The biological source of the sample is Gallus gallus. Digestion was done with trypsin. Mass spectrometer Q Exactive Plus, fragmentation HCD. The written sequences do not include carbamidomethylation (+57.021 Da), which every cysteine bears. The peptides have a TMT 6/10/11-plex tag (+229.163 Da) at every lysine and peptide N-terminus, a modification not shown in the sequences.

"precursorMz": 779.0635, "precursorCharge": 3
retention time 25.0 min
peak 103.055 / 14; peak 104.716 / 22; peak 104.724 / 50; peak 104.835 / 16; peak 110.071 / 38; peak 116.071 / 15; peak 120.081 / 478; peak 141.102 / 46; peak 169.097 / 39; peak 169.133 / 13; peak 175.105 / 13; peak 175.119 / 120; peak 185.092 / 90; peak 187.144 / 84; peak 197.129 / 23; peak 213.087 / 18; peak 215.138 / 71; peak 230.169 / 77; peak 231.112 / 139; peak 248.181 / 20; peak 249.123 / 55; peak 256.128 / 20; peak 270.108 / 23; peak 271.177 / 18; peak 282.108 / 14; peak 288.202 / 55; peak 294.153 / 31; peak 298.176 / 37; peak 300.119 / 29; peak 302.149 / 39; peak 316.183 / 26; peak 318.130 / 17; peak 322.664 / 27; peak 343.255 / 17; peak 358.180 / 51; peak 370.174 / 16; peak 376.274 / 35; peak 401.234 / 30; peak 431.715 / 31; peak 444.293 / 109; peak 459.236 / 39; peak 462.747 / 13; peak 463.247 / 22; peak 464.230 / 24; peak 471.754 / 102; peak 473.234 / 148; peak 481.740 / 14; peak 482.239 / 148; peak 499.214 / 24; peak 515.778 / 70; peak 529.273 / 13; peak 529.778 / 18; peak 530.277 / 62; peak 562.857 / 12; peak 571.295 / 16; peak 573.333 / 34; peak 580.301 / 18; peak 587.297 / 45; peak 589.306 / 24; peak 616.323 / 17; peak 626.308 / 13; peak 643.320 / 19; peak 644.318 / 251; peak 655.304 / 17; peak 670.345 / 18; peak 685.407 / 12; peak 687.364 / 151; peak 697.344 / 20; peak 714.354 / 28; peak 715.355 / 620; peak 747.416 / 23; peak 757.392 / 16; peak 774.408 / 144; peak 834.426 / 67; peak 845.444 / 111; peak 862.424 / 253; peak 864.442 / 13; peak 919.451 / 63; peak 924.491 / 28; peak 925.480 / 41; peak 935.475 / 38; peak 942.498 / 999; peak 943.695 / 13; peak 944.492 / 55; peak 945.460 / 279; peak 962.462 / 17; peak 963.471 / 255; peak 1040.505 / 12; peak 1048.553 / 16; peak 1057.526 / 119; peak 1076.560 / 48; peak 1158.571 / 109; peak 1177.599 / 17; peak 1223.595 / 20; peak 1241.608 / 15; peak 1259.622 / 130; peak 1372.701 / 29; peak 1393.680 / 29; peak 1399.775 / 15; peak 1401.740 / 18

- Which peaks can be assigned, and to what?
  y1 +R = 175.119 | y2 +L = 288.202 | y4 +GV = 444.293 | y5 +E = 573.333 | y7 +SN = 774.408 | y8 +A = 845.444 | y9 +P = 942.498 | y9^2 = 471.754 | y10 +D = 1057.526 | y11 +T = 1158.571 | y12 +T = 1259.622 | y13 +I = 1372.701 | b2 +GN = 401.234 | b3 +E = 530.277 | b4 +G = 587.297 | b5 +G = 644.318 | b6 +A = 715.355 | b7 +F = 862.424 | b8 +T = 963.471 | b9 +I = 1076.560 | b10 +T = 1177.599 | b12 +TD = 1393.680 | y2-NH3 = 271.177 | y6-NH3 = 670.345 | y9-H2O = 924.491 | y9-NH3 = 925.480 | y9-H2O^2 = 462.747 | y10-NH3 = 1040.505 | y12-H2O = 1241.608 | b5-H2O = 626.308 | b6-H2O = 697.344 | b8-H2O = 945.460 | a5 = 616.323 | a6 = 687.364 | a7 = 834.426 | a8 = 935.475 | a9 = 1048.553 | int PA-CO = 141.102 | int PA = 169.097 | int DP-CO = 185.092 | int TI-CO = 187.144 | int TI-H2O = 197.129 | int DP = 213.087 | int TI = 215.138 | int FT-H2O = 231.112 | int FT = 249.123 | int PAS = 256.128 | int TIT-H2O = 298.176 | int TTD-H2O = 300.119 | int TIT = 316.183 | int TTD = 318.130 | int PASN = 370.174 | int PASNE = 499.214 | F immonium = 120.081 | tag ion = 230.169

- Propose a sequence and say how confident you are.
  GNEGGAFTITTDPASNEGVLR
Estimated confidence: 0.99

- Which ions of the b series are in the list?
  b2, b3, b4, b5, b6, b7, b8, b9, b10 and b12.